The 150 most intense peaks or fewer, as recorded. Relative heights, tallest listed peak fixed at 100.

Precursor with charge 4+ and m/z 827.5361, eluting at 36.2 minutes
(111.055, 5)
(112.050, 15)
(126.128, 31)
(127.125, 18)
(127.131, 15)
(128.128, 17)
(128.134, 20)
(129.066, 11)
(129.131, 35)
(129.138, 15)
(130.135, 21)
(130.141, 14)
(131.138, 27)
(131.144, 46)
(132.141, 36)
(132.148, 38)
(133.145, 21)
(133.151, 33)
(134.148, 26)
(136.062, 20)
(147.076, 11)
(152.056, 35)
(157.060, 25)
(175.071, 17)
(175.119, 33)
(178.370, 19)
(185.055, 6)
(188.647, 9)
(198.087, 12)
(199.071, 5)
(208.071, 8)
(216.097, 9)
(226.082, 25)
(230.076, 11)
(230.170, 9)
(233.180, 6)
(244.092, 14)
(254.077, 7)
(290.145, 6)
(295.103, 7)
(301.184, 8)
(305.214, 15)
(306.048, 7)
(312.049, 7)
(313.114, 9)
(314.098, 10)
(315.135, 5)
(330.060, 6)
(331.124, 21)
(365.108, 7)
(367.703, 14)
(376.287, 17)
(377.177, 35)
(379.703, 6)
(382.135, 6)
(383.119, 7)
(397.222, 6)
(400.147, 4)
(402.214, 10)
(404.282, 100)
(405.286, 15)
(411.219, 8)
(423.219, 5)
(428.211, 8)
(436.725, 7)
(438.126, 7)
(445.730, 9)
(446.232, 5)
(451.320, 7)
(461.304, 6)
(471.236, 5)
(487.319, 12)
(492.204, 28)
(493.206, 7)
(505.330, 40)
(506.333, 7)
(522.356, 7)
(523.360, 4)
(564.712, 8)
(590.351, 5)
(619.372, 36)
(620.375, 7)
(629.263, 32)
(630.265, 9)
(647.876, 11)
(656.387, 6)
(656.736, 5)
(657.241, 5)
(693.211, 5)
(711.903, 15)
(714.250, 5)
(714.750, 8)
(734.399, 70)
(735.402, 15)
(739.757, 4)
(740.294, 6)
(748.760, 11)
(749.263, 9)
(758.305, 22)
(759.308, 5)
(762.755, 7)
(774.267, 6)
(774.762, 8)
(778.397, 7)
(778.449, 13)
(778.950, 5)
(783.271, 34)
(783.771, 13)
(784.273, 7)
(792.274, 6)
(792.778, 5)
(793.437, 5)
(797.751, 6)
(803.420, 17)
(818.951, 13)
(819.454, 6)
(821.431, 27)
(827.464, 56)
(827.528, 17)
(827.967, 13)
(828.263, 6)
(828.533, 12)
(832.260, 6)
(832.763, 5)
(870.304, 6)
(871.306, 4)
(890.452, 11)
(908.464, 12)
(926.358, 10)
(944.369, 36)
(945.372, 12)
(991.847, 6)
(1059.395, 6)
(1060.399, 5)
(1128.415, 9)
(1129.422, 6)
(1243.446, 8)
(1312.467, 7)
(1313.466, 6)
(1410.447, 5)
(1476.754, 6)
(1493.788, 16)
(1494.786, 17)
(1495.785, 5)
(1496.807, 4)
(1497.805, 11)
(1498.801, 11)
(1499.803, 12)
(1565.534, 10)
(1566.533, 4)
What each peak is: 175.119 y1 +R, 290.145 y2 +D, 377.177 y3 +S, 492.204 y4 +D, 629.263 y5 +H, 315.135 y5++, 758.305 y6 +E, 944.369 y8 +GE, 1059.395 y9 +D, 404.282 b1 +[TMTpro]-V, 505.330 b2 +T, 619.372 b3 +N, 734.399 b4 +D, 821.431 b5 +S, 908.464 b6 +S, 740.294 y6-H2O, 926.358 y8-H2O, 1128.415 y10-H3PO4, 564.712 y10-H3PO4++, 1243.446 y11-H3PO4, 1410.447 y12-H2O, 487.319 b2-H2O, 803.420 b5-H2O, 890.452 b6-H2O, 1312.467 b9-NH3, 376.287 a1, 793.437 a5, 147.076 internal SS-CO, 157.060 internal SS-H2O, 175.071 internal SS, 198.087 internal TN-H2O, 216.097 internal TN, 230.076 internal ND, 313.114 internal TND-H2O, 331.124 internal TND, 382.135 internal EHD, 305.214 intact tag, 126.128 reporter, 127.125 reporter, 127.131 reporter, 128.128 reporter, 128.134 reporter, 129.131 reporter, 129.138 reporter, 130.135 reporter, 130.141 reporter, 131.138 reporter, 131.144 reporter, 132.141 reporter, 132.148 reporter, 133.145 reporter, 133.151 reporter, 134.148 reporter, 405.286 b1 M+1, 493.206 y4 M+1, 506.333 b2 M+1, 620.375 b3 M+1, 630.265 y5 M+1, 735.402 b4 M+1, 759.308 y6 M+1, 945.372 y8 M+1, 1060.399 y9 M+1, 1129.422 y10-H3PO4 M+1, 1313.466 b9-NH3 M+1
Top hit: [TMTpro]-VTNDSSSS[Phospho]S[Phospho]SSSSSDSDS[Phospho]DGEEHDSDR (very low); else [TMTpro]-VTNDSSSS[Phospho]SS[Phospho]SSSSDSDS[Phospho]DGEEHDSDR (very low); else [TMTpro]-VTNDSSSSS[Phospho]S[Phospho]SSSSDSDS[Phospho]DGEEHDSDR (very low)
The doubt is over which residue is modified.
Protein: NADH dehydrogenase (Ubiquinone) flavoprotein 3 (Ndufv3, Q91WP8)
Protein positions: 148-174
Organism: Mus musculus

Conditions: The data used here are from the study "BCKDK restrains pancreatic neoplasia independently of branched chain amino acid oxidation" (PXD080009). Origin (species): Mus musculus. Experimental condition: material: pancreas tissue; extract: phosphopeptide enrichment (Fe-NTA). Proteins were subjected to digestion with trypsin. The mass spectrometer used was Orbitrap Fusion Lumos, with HCD as the fragmentation method.